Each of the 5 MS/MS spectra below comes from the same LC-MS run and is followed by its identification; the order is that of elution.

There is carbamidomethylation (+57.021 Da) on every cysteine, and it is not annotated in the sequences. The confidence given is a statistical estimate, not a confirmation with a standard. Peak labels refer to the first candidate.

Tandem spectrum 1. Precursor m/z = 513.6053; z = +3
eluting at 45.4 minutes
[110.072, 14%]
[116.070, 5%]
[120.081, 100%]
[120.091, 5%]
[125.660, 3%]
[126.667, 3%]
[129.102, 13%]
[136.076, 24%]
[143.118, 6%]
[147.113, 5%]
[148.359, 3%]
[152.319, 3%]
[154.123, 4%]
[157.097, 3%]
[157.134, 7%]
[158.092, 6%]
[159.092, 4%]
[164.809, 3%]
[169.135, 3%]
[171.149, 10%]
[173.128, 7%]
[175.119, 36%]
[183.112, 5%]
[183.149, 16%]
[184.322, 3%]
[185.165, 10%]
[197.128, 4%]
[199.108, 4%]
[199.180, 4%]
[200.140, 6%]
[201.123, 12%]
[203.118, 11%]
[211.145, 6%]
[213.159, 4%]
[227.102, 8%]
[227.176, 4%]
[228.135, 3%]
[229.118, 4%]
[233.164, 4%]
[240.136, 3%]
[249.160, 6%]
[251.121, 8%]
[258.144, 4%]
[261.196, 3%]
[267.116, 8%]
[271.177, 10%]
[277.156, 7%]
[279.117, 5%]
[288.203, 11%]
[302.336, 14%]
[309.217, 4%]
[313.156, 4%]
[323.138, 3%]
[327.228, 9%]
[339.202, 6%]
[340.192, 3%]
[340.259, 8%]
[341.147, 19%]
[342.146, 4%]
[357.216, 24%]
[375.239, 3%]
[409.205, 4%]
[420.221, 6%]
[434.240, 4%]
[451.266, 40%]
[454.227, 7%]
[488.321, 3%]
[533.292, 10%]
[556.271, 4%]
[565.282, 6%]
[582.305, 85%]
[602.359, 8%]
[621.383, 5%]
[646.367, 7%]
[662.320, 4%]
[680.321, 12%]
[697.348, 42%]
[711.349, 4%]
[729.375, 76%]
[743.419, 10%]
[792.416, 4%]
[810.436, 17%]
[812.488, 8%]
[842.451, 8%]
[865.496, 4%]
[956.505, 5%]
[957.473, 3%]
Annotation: 175.12 (y(1) +R), 288.20 (y(2) +L), 451.27 (y(3) +Y), 582.31 (y(4) +M), 729.38 (y(5) +F), 842.45 (y(6) +L), 956.51 (y(7) +N), 258.14 (b(2) +KE), 357.22 (b(3) +V), 697.35 (b(6) +PEN), 810.44 (b(7) +L), 158.09 (y(1)-NH3), 271.18 (y(2)-NH3), 434.24 (y(3)-NH3), 565.28 (y(4)-NH3), 240.14 (b(2)-H2O), 339.20 (b(3)-H2O), 340.19 (b(3)-NH3), 680.32 (b(6)-NH3), 792.42 (b(7)-H2O), 169.14 (int VP-CO), 197.13 (int VP), 199.11 (int PE-CO), 200.14 (int NL-CO), 201.12 (int EV-CO), 227.10 (int PE), 228.14 (int NL), 229.12 (int EV), 249.16 (int YL-CO), 251.12 (int FM-CO), 277.16 (int YL), 279.12 (int FM), 341.15 (int PEN), 454.23 (int PENL), 120.08 (immonium F), 136.08 (immonium Y)
ID: KEVPENLFMYLR
Reliability: very high
Calculated monoisotopic mass: 1537.7963 Da
Error: -1.4 ppm
Neutral mass: 1537.794 Da

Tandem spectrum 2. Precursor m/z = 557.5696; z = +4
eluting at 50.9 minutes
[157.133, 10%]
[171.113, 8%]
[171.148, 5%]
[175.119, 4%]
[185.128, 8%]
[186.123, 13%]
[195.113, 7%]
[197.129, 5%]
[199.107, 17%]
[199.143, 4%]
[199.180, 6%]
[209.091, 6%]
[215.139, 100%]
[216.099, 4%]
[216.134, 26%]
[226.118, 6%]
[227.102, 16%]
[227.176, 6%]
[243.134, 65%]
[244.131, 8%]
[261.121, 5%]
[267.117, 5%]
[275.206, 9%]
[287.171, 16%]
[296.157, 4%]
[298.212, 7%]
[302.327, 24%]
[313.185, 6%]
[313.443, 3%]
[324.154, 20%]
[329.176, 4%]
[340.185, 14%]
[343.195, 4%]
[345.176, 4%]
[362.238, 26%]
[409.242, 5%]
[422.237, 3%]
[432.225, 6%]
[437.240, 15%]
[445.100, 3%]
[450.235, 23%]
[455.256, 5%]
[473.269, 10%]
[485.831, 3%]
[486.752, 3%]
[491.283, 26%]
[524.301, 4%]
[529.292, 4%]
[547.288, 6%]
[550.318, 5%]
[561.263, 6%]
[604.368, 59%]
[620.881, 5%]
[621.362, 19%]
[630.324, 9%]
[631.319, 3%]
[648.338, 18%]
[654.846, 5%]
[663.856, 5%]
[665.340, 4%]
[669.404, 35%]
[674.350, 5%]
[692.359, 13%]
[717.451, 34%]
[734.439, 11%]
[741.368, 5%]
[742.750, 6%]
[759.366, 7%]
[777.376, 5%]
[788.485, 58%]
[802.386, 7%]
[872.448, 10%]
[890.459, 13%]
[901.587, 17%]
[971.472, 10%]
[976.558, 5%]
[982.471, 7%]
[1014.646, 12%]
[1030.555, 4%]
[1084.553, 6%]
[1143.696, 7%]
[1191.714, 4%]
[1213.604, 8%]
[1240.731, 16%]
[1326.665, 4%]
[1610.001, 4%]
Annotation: 275.21 (y(2) +KK), 362.24 (y(3) +S), 491.28 (y(4) +E), 604.37 (y(5) +I), 717.45 (y(6) +I), 788.49 (y(7) +A), 901.59 (y(8) +L), 1014.65 (y(9) +L), 1143.70 (y(10) +E), 1240.73 (y(11) +P), 620.88 (y(11)(2+)), 669.40 (y(12)(2+) +P), 243.13 (b(2) +LE), 529.29 (b(5) +TGK), 692.36 (b(6) +Y), 890.46 (b(8) +PT), 1084.55 (b(10) +PP), 1213.60 (b(11) +E), 663.86 (b(12)(2+) +L), 473.27 (y(4)-H2O), 674.35 (b(6)-H2O), 872.45 (b(8)-H2O), 654.85 (b(12)-H2O(2+)), 215.14 (a(2)), 157.13 (int LA-CO), 171.11 (int PT-CO), 185.13 (int LA), 186.12 (int GK), 195.11 (int PP), 199.11 (int PT), 199.18 (int LL-CO), 209.09 (int PE-H2O), 216.13 (int SK), 227.10 (int PE), 227.18 (int LL), 261.12 (int YP), 287.17 (int TGK), 296.16 (int PTP), 298.21 (int LLA), 324.15 (int PPE), 340.19 (int PEL), 345.18 (int ESK), 437.24 (int PPEL), 450.24 (int TGKY), 550.32 (int PPELL), 621.36 (int PPELLA)
ID: LETGKYPTPPELLAIIESKK
Reliability: very high
Calculated monoisotopic mass: 2226.2511 Da
Error: -0.8 ppm
Neutral mass: 2226.249 Da

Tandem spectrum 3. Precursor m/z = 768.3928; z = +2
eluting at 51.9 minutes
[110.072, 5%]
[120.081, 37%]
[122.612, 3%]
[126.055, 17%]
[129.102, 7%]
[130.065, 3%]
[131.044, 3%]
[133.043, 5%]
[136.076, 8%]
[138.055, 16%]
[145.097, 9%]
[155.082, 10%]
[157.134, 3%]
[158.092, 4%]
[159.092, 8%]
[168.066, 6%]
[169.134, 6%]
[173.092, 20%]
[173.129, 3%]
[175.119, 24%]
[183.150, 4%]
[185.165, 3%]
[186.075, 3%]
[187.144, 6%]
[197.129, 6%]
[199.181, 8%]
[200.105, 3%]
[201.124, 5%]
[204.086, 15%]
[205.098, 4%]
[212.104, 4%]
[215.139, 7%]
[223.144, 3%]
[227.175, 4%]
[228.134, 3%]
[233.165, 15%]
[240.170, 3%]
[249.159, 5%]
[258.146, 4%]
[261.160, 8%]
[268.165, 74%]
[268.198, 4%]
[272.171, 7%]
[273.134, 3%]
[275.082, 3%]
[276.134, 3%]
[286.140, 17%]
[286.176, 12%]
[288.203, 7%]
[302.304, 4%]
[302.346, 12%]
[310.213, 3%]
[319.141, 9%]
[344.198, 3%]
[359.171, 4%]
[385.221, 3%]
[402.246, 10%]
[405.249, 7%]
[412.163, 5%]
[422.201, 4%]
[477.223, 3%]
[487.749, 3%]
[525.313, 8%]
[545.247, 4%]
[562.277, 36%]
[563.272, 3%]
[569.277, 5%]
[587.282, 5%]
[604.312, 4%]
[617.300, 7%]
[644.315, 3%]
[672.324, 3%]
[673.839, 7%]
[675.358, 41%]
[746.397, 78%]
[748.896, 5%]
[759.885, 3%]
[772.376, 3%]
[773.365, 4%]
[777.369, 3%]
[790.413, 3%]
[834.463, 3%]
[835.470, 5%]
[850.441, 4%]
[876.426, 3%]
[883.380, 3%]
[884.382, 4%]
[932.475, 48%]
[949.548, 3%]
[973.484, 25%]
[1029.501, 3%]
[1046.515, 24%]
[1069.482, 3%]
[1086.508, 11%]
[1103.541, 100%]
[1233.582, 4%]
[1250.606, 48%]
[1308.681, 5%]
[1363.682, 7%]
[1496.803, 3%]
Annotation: 175.12 (y(1) +R), 288.20 (y(2) +L), 402.25 (y(3) +N), 562.28 (y(4) +C), 675.36 (y(5) +L), 746.40 (y(6) +A), 932.48 (y(7) +W), 1046.52 (y(8) +N), 1103.54 (y(9) +G), 1250.61 (y(10) +F), 1363.68 (y(11) +L), 173.09 (b(2) +AT), 286.18 (b(3) +L), 604.31 (b(6) +FGN), 158.09 (y(1)-NH3), 385.22 (y(3)-NH3), 545.25 (y(4)-NH3), 1029.50 (y(8)-NH3), 1086.51 (y(9)-NH3), 1233.58 (y(10)-NH3), 617.30 (y(10)-NH3(2+)), 673.84 (y(11)-NH3(2+)), 155.08 (b(2)-H2O), 268.17 (b(3)-H2O), 587.28 (b(6)-NH3), 772.38 (b(7)-H2O), 773.37 (b(7)-NH3), 145.10 (a(2)), 759.89 (prec-NH3(2+)), 187.14 (int TL-CO), 197.13 (int TL-H2O), 205.10 (int FG), 215.14 (int TL), 228.13 (int NL), 233.17 (int LF-CO), 261.16 (int LF), 275.08 (int CN), 319.14 (int FGN), 120.08 (immonium F), 133.04 (immonium C(cam)), 159.09 (immonium W)
ID: ATLFGNWALCNLR
Reliability: very high
Calculated monoisotopic mass: 1534.7715 Da
Error: -0.3 ppm
Neutral mass: 1534.771 Da

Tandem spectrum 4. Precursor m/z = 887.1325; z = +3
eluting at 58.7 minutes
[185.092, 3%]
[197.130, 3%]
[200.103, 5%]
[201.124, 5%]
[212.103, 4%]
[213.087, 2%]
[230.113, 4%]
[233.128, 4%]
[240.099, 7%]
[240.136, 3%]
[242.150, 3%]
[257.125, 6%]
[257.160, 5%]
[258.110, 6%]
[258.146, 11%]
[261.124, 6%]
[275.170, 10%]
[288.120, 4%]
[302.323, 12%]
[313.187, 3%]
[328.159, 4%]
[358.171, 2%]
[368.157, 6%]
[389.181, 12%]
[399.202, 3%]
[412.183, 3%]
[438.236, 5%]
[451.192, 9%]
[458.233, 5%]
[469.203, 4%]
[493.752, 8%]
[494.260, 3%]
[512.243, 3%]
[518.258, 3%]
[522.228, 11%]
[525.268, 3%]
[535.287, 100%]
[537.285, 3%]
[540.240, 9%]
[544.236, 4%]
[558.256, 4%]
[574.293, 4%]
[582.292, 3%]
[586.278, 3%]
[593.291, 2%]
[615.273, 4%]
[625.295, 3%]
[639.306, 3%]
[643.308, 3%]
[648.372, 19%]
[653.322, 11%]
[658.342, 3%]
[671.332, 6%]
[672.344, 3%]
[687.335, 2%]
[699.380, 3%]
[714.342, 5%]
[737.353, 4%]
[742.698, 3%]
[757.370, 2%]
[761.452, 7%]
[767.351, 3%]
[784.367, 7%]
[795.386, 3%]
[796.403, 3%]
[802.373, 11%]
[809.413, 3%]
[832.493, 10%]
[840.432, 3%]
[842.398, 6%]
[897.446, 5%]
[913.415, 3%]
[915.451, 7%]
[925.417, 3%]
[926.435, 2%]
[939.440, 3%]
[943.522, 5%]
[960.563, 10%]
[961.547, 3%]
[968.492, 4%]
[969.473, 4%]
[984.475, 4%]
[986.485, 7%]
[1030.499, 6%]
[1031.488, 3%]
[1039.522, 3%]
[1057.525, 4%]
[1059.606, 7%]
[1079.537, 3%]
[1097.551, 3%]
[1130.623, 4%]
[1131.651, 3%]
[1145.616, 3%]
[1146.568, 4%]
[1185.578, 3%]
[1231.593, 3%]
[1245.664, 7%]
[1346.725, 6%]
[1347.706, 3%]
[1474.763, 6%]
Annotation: 275.17 (y(2) +QK), 438.24 (y(3) +Y), 535.29 (y(4) +P), 648.37 (y(5) +L), 761.45 (y(6) +L), 832.49 (y(7) +A), 960.56 (y(8) +Q), 1059.61 (y(9) +V), 1245.66 (y(11) +DA), 1346.73 (y(12) +T), 1474.76 (y(14) +GA), 258.11 (b(2) +EQ), 558.26 (b(5) +QTA), 671.33 (b(6) +L), 802.37 (b(7) +M), 915.45 (b(8) +L), 986.49 (b(9) +A), 1057.53 (b(10) +A), 1185.58 (b(12) +GA), 257.16 (y(2)-H2O), 258.15 (y(2)-NH3), 518.26 (y(4)-NH3), 943.52 (y(8)-NH3), 240.10 (b(2)-H2O), 368.16 (b(3)-H2O), 469.20 (b(4)-H2O), 540.24 (b(5)-H2O), 653.32 (b(6)-H2O), 784.37 (b(7)-H2O), 897.45 (b(8)-H2O), 968.49 (b(9)-H2O), 969.47 (b(9)-NH3), 1039.52 (b(10)-H2O), 1097.55 (b(11)-NH3), 230.11 (a(2)), 358.17 (a(3)), 200.10 (int QA), 233.13 (int PY-CO), 257.13 (int QQ), 261.12 (int PY), 288.12 (int ATD), 313.19 (int QAL), 389.18 (int PYQ)
ID: EQQTALMLAAGAGATDAVQALLPYQK
Reliability: very high
Calculated monoisotopic mass: 2658.3687 Da
Error: +2.6 ppm
Neutral mass: 2658.376 Da

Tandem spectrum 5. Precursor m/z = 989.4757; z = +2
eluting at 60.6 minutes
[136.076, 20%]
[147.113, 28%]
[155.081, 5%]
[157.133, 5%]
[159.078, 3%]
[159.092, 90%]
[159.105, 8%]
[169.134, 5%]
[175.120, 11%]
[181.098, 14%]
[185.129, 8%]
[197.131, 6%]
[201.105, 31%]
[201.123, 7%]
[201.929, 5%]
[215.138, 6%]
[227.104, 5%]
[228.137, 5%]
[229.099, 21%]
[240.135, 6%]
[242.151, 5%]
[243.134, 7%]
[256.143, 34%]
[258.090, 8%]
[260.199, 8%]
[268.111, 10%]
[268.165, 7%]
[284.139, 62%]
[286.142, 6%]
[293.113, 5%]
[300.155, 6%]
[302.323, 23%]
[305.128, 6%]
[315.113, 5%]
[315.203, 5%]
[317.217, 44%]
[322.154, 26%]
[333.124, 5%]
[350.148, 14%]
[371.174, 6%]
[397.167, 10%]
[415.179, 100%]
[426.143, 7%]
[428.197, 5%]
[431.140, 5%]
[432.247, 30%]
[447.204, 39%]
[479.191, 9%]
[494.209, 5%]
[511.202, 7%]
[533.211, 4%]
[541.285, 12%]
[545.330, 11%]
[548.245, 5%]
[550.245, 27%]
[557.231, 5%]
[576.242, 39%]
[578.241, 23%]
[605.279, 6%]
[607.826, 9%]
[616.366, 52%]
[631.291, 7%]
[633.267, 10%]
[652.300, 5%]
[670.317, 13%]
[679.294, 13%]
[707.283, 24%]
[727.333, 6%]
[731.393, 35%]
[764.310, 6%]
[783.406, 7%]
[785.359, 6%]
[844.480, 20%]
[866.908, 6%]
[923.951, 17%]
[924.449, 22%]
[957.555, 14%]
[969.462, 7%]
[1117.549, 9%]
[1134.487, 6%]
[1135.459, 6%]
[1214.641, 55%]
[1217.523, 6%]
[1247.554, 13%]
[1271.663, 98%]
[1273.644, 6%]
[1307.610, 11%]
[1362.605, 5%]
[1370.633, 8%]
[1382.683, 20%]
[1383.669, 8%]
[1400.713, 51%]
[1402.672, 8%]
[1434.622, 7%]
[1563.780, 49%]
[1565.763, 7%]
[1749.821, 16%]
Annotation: 147.11 (y(1) +K), 260.20 (y(2) +L), 317.22 (y(3) +G), 432.25 (y(4) +D), 545.33 (y(5) +I), 616.37 (y(6) +A), 731.39 (y(7) +D), 844.48 (y(8) +I), 957.56 (y(9) +L), 1214.64 (y(11) +PC), 607.83 (y(11)(2+)), 1271.66 (y(12) +G), 1400.71 (y(13) +E), 1563.78 (y(14) +Y), 1749.82 (y(15) +W), 923.95 (y(16)(2+) +P), 229.10 (b(2) +MP), 415.18 (b(3) +W), 578.24 (b(4) +Y), 707.28 (b(5) +E), 764.31 (b(6) +G), 1134.49 (b(9) +PCL), 1247.55 (b(10) +I), 1362.61 (b(11) +D), 1382.68 (y(13)-H2O), 1383.67 (y(13)-NH3), 866.91 (y(15)-NH3(2+)), 397.17 (b(3)-H2O), 201.11 (a(2)), 550.25 (a(4)), 679.29 (a(5)), 155.08 (int GP), 157.13 (int AI-CO), 185.13 (int AI), 256.14 (int PW-CO), 258.09 (int PC), 284.14 (int PW), 286.14 (int IDG), 293.11 (int YE), 300.16 (int IDA), 315.11 (int GPC), 322.15 (int WY-CO), 350.15 (int WY), 371.17 (int PCL), 428.20 (int GPCL), 447.20 (int PWY), 479.19 (int WYE), 576.24 (int PWYE), 633.27 (int PWYEG), 136.08 (immonium Y), 159.09 (immonium W), 924.45 (y(16)(2+) isotope)
ID: MPWYEGPCLIDAIDGLK
Reliability: very high
Calculated monoisotopic mass: 1976.9376 Da
Error: -0.4 ppm
Neutral mass: 1976.937 Da

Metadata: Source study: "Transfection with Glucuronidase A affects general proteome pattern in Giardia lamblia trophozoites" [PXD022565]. The material is from Giardia duodenalis assemblage B. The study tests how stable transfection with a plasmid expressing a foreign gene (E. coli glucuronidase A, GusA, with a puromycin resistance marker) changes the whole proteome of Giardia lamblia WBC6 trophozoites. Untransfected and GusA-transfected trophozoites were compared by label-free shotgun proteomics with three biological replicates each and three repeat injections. Conditions of this sample: strain: WBC6; material: trophozoites; genotype: wild type (untransfected); medium: modified TYI-S-33. The sample was digested using trypsin. Spectra were recorded on Q Exactive HF using HCD fragmentation.